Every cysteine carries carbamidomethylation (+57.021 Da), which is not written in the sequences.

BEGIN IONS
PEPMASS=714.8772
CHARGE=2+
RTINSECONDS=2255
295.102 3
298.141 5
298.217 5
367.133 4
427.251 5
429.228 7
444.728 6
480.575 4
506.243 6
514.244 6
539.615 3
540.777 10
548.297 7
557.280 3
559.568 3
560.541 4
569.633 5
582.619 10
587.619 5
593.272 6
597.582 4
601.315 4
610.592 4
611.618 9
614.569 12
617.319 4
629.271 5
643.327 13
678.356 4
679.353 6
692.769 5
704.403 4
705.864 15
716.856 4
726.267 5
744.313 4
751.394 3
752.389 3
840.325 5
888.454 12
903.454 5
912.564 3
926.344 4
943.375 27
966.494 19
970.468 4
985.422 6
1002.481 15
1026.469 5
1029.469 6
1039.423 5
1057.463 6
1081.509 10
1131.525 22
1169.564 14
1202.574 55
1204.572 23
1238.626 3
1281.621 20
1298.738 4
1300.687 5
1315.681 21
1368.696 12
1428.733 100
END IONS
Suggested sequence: IIAENHDFSAAIK
Probability: 0.99
Not ruled out: none
Modified residues: none | Mass error: -0.7 ppm | Cleavages seen: 8 of 12 | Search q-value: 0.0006
Marked peaks: parent = 1428.73, y11 = 1202.57, y10 = 1131.53, y12 = 1315.68, parent-18^2+ = 705.86, y9 = 1002.48, b11 = 1169.56, y8 = 888.45, b10-17 = 1081.51, y11-17^2+ = 593.27, b9^2+ = 514.24, y8^2+ = 444.73, b3 = 298.22, b4 = 427.25, internal-NHD = 367.13, b6 = 678.36, y10-18^2+ = 557.28, y7 = 751.39

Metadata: Cleaved with trypsin. Acquisition was done on timsTOF Pro.